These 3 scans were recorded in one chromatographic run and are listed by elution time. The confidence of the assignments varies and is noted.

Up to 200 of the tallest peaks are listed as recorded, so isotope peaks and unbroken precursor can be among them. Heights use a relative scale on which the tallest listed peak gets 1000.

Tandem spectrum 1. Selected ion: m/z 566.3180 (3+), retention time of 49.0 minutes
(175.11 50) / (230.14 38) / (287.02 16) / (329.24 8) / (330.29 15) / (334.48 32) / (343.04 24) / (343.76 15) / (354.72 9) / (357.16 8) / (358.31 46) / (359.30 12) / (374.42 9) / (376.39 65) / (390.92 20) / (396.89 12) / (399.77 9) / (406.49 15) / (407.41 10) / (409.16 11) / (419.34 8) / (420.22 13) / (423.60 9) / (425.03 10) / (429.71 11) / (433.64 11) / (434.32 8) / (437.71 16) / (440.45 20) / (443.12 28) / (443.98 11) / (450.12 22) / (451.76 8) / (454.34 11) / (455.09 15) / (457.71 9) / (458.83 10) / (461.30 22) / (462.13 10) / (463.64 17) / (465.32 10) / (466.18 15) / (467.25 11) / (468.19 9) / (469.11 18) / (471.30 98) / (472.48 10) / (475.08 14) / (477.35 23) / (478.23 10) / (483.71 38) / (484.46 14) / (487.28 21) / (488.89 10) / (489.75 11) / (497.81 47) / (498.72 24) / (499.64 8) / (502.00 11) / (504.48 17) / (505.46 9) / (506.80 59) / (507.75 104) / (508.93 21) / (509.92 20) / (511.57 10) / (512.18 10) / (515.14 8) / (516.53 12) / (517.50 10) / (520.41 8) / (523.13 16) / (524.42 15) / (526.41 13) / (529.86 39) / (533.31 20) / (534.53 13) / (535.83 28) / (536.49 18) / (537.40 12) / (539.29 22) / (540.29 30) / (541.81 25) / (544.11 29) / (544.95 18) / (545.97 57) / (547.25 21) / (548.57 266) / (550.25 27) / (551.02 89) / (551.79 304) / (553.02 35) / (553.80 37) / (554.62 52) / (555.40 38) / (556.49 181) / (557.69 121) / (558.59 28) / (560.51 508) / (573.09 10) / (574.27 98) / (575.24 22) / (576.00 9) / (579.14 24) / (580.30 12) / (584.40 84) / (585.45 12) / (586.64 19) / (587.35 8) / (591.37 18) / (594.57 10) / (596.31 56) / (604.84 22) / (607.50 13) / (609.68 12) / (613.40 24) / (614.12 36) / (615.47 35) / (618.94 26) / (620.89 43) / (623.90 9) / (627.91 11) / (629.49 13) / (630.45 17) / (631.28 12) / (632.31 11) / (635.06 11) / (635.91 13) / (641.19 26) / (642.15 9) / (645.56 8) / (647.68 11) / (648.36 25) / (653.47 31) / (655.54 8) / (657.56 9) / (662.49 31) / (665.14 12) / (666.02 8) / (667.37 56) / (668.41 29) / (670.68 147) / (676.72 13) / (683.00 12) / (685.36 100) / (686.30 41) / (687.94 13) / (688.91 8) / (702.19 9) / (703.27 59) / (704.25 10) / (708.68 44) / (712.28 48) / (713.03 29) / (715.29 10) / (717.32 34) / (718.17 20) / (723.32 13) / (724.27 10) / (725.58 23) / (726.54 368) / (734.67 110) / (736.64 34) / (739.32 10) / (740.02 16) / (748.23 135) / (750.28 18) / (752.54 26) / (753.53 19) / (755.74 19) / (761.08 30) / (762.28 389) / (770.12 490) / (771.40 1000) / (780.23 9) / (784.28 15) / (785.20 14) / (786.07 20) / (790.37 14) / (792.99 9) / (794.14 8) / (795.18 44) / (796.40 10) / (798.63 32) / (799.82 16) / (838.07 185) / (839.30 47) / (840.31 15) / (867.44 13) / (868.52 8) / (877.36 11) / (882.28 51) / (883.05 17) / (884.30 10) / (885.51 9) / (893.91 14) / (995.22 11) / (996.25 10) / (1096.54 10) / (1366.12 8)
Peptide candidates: {"(+229.16)-QLLTLSSELSQAR, carrying a sodium ion in place of a proton (+21.982 Da) at an undetermined site": "probable, 90%"}
Protein's organism: Homo sapiens
Marked peaks: 175.11 y1, 358.31 b1, 359.30 b1 M+1, 461.30 y4, 471.30 b2, 472.48 b2 M+1, 506.80 y9++, 548.57 y10-H2O++ or y10-NH3++, 560.51 p-H2O+++, 574.27 y5, 575.24 y5 M+1, 584.40 b3, 585.45 b3 M+1, 618.94 b9++, 667.37 b4-H2O, 670.68 y12++, 685.36 b4, 686.30 b4 M+1, 726.54 b11++, 762.28 b12++, 798.63 b5, 799.82 b5 M+1

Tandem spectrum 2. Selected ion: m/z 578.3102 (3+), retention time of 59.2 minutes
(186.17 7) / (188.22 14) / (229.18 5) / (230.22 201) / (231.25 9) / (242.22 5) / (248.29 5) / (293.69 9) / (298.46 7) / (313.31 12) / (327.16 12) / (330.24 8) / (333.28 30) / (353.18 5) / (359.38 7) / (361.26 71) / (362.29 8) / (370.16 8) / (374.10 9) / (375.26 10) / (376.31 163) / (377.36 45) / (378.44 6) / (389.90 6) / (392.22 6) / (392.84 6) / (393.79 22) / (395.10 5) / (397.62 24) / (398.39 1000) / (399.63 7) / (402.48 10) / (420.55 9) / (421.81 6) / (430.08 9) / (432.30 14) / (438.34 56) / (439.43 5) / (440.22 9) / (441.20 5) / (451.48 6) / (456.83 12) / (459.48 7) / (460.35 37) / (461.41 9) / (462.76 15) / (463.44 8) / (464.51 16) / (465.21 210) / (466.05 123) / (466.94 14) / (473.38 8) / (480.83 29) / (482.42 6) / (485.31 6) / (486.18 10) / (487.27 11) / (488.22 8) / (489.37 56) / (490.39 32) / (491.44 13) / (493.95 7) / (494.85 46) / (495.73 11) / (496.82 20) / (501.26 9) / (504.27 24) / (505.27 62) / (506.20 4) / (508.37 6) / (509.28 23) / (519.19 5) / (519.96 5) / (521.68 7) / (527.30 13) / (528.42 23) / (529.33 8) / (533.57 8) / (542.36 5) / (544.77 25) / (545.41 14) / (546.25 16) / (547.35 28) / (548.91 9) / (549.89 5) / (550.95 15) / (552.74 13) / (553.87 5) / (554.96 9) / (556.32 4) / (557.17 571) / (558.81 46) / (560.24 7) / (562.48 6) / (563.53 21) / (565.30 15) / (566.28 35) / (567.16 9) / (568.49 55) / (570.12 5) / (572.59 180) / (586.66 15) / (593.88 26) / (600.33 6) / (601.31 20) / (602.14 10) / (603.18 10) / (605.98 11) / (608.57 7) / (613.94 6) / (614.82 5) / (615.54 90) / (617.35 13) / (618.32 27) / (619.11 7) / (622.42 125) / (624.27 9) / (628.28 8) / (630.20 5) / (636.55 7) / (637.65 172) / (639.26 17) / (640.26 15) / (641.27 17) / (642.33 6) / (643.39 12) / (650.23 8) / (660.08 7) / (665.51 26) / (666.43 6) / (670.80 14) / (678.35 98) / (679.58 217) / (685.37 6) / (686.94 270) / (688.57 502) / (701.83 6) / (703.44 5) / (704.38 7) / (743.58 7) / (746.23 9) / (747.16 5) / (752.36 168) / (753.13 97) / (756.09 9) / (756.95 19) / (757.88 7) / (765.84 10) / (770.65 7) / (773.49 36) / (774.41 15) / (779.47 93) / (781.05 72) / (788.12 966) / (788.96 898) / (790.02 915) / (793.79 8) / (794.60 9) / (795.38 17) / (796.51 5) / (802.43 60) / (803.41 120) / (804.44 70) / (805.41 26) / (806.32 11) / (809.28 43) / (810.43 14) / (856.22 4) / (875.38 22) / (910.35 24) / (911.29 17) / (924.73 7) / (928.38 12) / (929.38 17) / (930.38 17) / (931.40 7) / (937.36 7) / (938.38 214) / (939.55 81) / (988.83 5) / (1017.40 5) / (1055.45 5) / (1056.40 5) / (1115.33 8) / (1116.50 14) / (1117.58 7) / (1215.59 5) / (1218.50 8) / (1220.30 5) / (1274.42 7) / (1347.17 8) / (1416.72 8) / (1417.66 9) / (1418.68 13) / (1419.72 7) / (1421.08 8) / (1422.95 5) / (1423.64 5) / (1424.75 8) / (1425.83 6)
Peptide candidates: not identified

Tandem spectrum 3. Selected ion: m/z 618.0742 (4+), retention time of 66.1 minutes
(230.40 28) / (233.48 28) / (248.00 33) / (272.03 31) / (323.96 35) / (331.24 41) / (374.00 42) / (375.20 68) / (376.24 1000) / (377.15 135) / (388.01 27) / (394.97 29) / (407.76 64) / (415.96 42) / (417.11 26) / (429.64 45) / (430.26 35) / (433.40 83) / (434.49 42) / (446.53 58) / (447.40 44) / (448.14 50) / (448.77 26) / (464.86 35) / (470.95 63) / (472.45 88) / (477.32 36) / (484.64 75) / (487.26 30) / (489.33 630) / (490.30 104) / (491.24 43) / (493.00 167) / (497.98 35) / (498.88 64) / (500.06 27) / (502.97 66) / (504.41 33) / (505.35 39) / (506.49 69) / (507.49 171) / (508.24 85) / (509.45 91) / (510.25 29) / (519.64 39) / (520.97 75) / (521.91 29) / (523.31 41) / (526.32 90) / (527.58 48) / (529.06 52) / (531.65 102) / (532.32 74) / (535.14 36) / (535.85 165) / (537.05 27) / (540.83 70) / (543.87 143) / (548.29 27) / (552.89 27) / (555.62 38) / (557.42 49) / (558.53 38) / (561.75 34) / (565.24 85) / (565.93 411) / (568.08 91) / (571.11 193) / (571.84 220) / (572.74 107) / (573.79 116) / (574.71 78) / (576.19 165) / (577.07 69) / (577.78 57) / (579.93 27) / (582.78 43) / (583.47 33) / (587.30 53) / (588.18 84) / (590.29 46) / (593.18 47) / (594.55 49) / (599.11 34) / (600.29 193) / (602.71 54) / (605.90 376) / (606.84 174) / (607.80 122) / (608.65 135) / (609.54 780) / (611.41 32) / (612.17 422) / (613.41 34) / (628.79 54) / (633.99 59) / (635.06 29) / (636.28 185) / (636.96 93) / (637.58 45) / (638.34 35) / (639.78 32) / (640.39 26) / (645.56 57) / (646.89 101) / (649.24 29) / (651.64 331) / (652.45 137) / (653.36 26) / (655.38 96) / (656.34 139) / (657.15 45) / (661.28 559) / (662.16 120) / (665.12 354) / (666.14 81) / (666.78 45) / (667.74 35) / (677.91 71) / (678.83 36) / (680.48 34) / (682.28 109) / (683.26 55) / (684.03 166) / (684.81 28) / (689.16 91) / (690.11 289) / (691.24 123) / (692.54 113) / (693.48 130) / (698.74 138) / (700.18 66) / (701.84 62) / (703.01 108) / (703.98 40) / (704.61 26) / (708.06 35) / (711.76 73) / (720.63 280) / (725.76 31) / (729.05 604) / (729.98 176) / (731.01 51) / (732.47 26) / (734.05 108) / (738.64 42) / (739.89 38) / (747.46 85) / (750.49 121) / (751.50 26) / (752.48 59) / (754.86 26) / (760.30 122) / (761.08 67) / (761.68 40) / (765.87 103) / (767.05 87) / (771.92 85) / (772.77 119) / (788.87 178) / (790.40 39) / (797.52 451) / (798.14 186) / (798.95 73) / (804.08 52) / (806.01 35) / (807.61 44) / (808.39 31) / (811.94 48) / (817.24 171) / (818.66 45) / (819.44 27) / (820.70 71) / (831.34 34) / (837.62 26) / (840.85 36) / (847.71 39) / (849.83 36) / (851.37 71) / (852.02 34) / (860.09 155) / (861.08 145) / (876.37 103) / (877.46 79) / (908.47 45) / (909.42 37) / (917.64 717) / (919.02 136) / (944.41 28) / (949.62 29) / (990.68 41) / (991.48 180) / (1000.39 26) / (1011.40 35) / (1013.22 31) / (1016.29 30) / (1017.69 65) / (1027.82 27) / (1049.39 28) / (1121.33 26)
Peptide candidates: {"(+229.16)-SMQNWHQLENLSNFIK(+229.16) with a sodium ion in place of a proton (+21.982 Da) (unlocalised)": "probable, 90%"}
Protein's organism: Homo sapiens
Marked peaks: 376.24 y1, 377.15 y1 M+1, 448.14 b2, 489.33 y2, 490.30 y2 M+1, 576.19 b3, 577.07 b3 M+1, 608.65 y8++, 636.28 y3, 665.12 y9++, 690.11 b4, 691.24 b4 M+1, 729.05 y10++, 750.49 y4, 751.50 y4 M+1, 760.30 b10++, 797.52 y11++, 876.37 b5, 917.64 b13++

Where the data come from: The sample under study is from Homo sapiens. Conditions of this sample: material: cells (streptavidin-enriched proximity-labeled proteins); genotype: doxycycline-inducible AT1R-APEX overexpression; extract: biotin-streptavidin enrichment; method: TMT multiplexed labeling, Orbitrap. The enzyme used for digestion was trypsin. Fragment ions were generated by CID. Fragment m/z values are accurate only to about 0.5.